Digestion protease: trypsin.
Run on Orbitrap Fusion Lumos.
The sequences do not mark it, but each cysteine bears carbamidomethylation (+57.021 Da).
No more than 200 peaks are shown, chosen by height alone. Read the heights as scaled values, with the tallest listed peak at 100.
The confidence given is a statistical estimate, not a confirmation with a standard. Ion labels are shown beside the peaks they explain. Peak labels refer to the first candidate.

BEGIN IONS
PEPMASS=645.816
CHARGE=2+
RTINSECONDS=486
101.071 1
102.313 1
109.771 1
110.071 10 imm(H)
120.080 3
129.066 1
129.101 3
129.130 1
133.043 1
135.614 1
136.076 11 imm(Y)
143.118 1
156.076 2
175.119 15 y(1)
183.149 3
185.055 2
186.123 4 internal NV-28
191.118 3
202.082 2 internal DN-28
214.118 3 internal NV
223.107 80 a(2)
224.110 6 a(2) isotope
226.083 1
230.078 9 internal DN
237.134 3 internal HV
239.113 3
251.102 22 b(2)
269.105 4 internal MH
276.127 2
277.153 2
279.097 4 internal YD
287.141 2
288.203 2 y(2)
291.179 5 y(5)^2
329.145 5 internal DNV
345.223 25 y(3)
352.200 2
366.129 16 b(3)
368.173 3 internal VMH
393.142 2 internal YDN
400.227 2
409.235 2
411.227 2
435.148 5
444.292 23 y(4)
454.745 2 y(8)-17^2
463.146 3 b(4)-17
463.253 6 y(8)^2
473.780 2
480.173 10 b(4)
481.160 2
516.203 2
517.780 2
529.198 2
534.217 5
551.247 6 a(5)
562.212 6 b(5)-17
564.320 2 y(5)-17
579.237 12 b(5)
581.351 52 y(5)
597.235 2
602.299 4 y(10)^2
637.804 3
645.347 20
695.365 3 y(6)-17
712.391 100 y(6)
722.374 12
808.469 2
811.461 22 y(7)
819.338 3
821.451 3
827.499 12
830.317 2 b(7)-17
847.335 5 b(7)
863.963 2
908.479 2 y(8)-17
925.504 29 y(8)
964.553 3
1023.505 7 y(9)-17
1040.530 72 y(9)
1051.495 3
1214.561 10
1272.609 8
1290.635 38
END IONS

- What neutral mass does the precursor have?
  1289.617 Da = 2 × (m/z − 1.00728).

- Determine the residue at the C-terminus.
  Residue: arginine (R).

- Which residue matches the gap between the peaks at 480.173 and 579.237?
  The gap is 99.064, which matches valine (V), residue mass 99.068.

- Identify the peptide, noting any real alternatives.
  1) SYDNVMHVGLR [confident]

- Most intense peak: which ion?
  Ion y(6) is the peak at m/z 712.391: the last 6 residues (MHVGLR), charge 1+.

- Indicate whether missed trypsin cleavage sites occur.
  No missed cleavages.

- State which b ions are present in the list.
  b2, b3, b4, b5 and b7.

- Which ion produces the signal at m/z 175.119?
  m/z 175.119 is identified as y(1), representing the last residue (R), charge 1+.